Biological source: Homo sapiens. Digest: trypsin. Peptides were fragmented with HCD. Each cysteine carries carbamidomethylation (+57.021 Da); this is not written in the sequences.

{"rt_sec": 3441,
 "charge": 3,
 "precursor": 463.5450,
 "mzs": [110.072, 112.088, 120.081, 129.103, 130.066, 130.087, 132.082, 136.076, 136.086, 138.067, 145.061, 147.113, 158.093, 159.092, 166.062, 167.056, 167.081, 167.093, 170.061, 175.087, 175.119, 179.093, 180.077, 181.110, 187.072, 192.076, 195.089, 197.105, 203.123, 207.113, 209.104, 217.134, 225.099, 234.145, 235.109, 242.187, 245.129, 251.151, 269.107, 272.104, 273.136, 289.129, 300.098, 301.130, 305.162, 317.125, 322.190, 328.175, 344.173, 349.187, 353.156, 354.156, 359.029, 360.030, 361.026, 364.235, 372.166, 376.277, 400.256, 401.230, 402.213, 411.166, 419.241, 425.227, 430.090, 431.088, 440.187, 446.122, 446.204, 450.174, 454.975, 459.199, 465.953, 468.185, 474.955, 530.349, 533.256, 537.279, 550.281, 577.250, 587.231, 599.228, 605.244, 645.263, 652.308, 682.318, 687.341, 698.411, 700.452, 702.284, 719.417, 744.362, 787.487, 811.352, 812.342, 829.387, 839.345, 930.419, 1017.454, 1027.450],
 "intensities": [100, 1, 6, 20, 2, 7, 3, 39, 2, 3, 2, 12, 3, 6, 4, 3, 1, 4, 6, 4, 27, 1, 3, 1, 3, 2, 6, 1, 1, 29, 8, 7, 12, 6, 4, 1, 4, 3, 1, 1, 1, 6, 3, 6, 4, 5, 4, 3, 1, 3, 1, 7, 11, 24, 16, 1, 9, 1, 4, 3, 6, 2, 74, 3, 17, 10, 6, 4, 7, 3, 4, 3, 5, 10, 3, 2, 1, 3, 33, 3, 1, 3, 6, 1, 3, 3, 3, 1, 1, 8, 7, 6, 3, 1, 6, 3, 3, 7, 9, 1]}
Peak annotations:
110.072: Imm-H
112.088: Imm-R-NH3
120.081: Imm-F
136.076: Imm-Y
145.061: int. SG
158.093: y1-NH3
167.093: int. GH-CO
175.119: y1
187.072: int. GE
195.089: int. GH
197.105: int. HS-CO
207.113: a2
217.134: int. PF-CO
225.099: int. HS
235.109: b2
245.129: int. PF
269.107: int. HM
273.136: int. YH-CO
301.130: int. YH
305.162: y2-NH3
322.190: y2
344.173: y5²⁺
354.156: b3-H2O
372.166: b3
401.230: y3-H2O
402.213: y3-NH3
411.166: b8-H2O²⁺
419.241: y3
459.199: b4
533.256: y4-NH3
550.281: y4
645.263: b6
687.341: y5
702.284: b7
744.362: y6
811.352: a8
839.345: b8
930.419: y8
1017.454: y9
Matches: {"AYHSGEGHMPFR": "near certain"}
Modifications: none
Chemical formula: C61H85N19O17S
Precursor mass error: +2.9 ppm
Intensity explained: 60%
Backbone bonds with an ion: 9 of 11
Taxon: Homo sapiens
Neutral mass: 1387.613 Da
Stretches of unproven order: A1-Y2, G5-E6